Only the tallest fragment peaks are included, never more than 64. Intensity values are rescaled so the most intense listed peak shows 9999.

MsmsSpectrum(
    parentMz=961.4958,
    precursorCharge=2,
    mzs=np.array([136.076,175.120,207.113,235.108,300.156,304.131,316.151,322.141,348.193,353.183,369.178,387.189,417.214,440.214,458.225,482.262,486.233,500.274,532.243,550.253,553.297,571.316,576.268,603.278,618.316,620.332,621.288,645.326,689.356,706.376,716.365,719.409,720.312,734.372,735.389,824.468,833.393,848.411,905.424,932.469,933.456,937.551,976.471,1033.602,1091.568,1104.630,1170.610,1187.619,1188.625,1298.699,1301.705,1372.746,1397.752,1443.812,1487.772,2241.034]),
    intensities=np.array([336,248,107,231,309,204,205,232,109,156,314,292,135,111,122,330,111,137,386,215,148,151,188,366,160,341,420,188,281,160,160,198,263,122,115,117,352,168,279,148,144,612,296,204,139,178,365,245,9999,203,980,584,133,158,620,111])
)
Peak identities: 175.120 is y1; 620.332 is y6; 719.409 is y7; 1091.568 is y11; 1188.625 is y12; 1301.705 is y13; 1372.746 is y14; 1487.772 is y15; 235.108 is b2; 322.141 is b3; 550.253 is b5; 621.288 is b6; 734.372 is b7; 1170.610 is y12-H2O; 735.389 is y15-H2O²⁺; 304.131 is b3-H2O; 417.214 is b4-H2O; 532.243 is b5-H2O; 603.278 is b6-H2O; 716.365 is b7-H2O; 207.113 is a2; 706.376 is a7; 300.156 is int. LDA; 316.151 is int. SLD; 387.189 is int. ASLD; 136.076 is Imm-Y
Sequence: YASLDALPEGSVVGTSSLR, probability 0.99
PTMs: none
Calculated monoisotopic mass: 1920.9793 Da
Precursor error: -1.2 ppm
Intensity explained: 74%
Backbone bonds with an ion: 10 of 18
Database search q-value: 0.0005
From protein: Porphobilinogen deaminase (hemC, A0A7H8UAH8)
Residues: 113-131
Precursor neutral mass: 1920.977 Da

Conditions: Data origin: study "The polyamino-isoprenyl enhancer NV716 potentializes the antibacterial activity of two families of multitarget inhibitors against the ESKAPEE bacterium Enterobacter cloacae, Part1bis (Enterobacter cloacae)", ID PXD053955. The sample was prepared from Enterobacter cloacae. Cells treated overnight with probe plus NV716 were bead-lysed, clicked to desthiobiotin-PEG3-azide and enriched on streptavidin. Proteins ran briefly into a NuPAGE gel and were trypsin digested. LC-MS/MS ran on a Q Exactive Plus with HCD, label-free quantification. Digestion enzyme: trypsin. Acquisition instrument: Q Exactive Plus. Fragment peaks have been charge-reduced to 1+ wherever their charge could be determined.